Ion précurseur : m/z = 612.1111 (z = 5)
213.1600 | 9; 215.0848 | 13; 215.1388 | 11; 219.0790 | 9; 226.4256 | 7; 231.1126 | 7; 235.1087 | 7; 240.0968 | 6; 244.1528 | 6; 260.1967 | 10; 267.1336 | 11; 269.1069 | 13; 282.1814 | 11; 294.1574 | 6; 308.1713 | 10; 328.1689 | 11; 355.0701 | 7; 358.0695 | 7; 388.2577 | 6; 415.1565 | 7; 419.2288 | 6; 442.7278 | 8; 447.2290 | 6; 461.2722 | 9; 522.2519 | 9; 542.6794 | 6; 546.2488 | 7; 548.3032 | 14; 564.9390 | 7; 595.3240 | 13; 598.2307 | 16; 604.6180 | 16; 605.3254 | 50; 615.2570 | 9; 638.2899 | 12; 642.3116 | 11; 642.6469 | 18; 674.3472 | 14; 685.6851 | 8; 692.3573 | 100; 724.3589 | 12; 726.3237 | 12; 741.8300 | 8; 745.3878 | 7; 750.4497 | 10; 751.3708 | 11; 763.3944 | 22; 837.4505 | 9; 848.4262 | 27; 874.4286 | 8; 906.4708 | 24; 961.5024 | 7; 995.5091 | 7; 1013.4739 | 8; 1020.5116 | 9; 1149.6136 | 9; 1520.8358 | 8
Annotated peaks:
* 260.1967 = y2 +LK
* 461.2722 = y4 +SN
* 548.3032 = y5 +S
* 605.3254 = y6 +G
* 692.3573 = y7 +S
* 763.3944 = y8 +A
* 269.1069 = b2 +HM
* 598.2307 = b5 +DVD
* 726.3237 = b6 +K
* 522.2519 = b9++ +VAF
* 604.6180 = b17+++
* 642.3116 = b18+++ +L
* 294.1574 = y6-H2O++
* 674.3472 = y7-H2O
* 745.3878 = y8-H2O
* 874.4286 = y9-NH3
* 308.1713 = int GHL
* 419.2288 = int VAFT
* 642.6469 = b18+++ iso1
Ranked matches:
1. HMDVDKVAFTGSTEVGHLIQQASGSSNLK: 90%
Modifications: none
Formula: C130H210N38O45S
Precursor error: +5.2 ppm
Species: Dicentrarchus labrax
Stretches of unproven order: H1-M2, D3-D5, V7-F9, T10-H17, I19-Q21, S26-N27, L28-K29

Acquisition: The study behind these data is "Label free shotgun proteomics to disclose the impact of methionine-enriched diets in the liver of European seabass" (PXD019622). Source organism: Dicentrarchus labrax. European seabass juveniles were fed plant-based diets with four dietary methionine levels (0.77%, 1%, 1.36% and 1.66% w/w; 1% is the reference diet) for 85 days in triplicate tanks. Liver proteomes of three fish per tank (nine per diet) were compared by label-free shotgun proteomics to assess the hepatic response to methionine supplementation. Recorded for this sample: material: liver; time: 85 days of feeding. Proteolytic enzyme: trypsin. Acquired on Q Exactive.